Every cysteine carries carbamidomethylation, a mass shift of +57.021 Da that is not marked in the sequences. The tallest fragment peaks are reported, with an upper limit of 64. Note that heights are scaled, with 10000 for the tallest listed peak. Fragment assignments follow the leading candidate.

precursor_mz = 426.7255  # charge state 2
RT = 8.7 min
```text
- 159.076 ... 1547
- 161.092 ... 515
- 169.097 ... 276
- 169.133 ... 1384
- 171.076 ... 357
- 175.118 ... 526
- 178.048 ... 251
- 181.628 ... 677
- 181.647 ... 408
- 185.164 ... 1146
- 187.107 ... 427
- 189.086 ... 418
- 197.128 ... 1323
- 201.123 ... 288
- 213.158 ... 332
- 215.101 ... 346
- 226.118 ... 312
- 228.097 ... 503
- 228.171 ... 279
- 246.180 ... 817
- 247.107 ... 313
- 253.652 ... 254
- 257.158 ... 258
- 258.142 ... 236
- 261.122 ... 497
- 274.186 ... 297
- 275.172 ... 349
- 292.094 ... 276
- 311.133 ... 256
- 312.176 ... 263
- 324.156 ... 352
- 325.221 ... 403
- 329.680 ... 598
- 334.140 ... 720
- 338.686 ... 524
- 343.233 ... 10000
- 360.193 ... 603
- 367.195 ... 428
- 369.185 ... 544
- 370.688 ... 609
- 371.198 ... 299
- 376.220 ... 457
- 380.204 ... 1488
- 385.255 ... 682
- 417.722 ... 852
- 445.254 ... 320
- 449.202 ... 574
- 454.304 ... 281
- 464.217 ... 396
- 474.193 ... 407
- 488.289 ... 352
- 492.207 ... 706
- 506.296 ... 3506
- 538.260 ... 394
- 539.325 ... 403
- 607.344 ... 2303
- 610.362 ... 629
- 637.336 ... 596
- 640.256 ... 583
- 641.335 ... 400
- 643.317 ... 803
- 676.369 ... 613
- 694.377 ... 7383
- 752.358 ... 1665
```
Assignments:
y3+	343.233
y6+	694.377
y4+	506.296
y5+	607.344
b2+	159.076
internal-PV-CO	169.133
internal-PV	197.128
precursor-H2O++	417.722
y2+	246.180
b5-H2O+	492.207
y6-H2O+	676.369
internal-YPV	360.193
internal-STYP	449.202
y6-H2O++	338.686
internal-TS-CO	161.092
b3-H2O+	228.097
internal-YP	261.122
internal-TS	189.086
y3-H2O+	325.221
internal-TS-H2O	171.076
y4-H2O+	488.289
y2-H2O+	228.171
y4++	253.652
Putative IDs:
1. GTSTYPVK: 0.99
PTMs: none; Chemical formula: C38H61N9O13; Bonds covered: 5 of 7; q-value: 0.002; Protein: Adenosine kinase (ADO1, P47143); Residues: 271-278; Organism: Saccharomyces cerevisiae; Observed mass: 851.436 Da

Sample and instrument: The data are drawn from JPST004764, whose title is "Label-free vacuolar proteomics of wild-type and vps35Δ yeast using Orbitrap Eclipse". The biological source of the sample is Saccharomyces cerevisiae. The sample: strain: BY4741; material: isolated vacuoles; genotype: vps35 deletion; time: stationary phase. Digest: trypsin. The spectra come from Orbitrap Eclipse, and fragmentation was by HCD.